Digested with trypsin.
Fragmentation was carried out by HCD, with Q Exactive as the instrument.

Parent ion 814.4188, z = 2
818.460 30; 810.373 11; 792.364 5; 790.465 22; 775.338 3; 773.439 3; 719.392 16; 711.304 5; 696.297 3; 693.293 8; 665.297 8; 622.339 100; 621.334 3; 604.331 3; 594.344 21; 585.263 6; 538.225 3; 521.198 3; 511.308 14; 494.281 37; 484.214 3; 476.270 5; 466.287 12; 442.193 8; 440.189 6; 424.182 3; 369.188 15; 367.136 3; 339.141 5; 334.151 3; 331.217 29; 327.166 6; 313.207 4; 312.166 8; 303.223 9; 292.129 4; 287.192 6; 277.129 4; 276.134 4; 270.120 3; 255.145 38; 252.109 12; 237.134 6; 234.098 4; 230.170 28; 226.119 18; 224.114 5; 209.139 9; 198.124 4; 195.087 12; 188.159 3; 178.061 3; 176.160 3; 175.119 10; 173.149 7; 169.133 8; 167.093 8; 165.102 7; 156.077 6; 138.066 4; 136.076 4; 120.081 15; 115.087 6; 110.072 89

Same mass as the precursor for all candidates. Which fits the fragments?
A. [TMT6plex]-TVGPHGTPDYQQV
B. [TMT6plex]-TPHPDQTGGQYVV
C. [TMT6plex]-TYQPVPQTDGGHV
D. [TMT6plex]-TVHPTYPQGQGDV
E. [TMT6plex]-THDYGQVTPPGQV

C, peptide [TMT6plex]-TYQPVPQTDGGHV.

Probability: 99%
Fragment ions:
110.072	imm H
136.076	imm Y
167.093	GH-CO internal
195.087	GH internal
198.124	QP-CO internal
226.119	QP internal
230.170	cleaved tag
237.134	y2-H2O
252.109	GGH internal
255.145	y2
292.129	YQ internal
303.223	a1
312.166	y3
327.166	PQT internal
331.217	b1
367.136	DGGH internal
369.188	y4
442.193	PQTD internal
466.287	a2
476.270	b2-H2O
484.214	y5
494.281	b2
585.263	y6
594.344	a3
604.331	b3-H2O
622.339	b3
696.297	y7-NH3
719.392	b4
790.465	a5
792.364	y8-H2O
810.373	y8
818.460	b5